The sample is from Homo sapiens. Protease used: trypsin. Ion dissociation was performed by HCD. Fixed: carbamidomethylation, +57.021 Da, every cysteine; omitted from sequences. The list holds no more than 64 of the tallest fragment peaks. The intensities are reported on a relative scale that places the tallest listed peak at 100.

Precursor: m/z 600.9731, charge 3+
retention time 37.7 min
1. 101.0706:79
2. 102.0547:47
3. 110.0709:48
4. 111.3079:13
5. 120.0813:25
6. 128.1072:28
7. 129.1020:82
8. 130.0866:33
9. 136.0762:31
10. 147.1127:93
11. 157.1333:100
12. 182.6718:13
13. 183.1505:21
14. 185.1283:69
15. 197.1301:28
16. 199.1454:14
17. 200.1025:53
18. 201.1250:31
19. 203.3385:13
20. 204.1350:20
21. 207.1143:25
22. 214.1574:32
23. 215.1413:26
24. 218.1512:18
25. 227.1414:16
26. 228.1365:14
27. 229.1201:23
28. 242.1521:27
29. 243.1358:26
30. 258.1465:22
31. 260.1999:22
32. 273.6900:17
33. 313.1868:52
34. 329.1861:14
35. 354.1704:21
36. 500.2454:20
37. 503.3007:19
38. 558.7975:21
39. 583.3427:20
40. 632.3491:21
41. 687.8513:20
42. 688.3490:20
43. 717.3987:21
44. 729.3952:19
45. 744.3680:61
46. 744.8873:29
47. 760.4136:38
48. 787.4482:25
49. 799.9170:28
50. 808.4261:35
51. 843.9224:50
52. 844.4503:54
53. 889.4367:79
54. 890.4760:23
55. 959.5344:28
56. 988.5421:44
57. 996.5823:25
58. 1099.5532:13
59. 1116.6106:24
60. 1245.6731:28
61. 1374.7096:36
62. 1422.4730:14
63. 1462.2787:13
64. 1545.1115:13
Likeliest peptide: IAQLEEQVEQEAREK as its M+1 isotope
ID confidence: 90%
Mods: none | Molecular formula: C75H126N22O29 | Theoretical neutral mass: 1798.9061 Da | Explained intensity: 38% | Protein: Myosin-11 (MYH11, P35749) | Taxon: Homo sapiens | Neutral mass: 1799.897 Da (M+1 peak)
Fragment ions: 101.0706 -> imm Q; 102.0547 -> imm E; 129.1020 -> y1-18; 130.0866 -> y1-17; 147.1127 -> y1; 157.1333 -> a2; 185.1283 -> b2; 258.1465 -> y2-18; 313.1868 -> b3; 744.3680 -> y12(2+); 843.9224 -> y14(2+); 889.4367 -> y7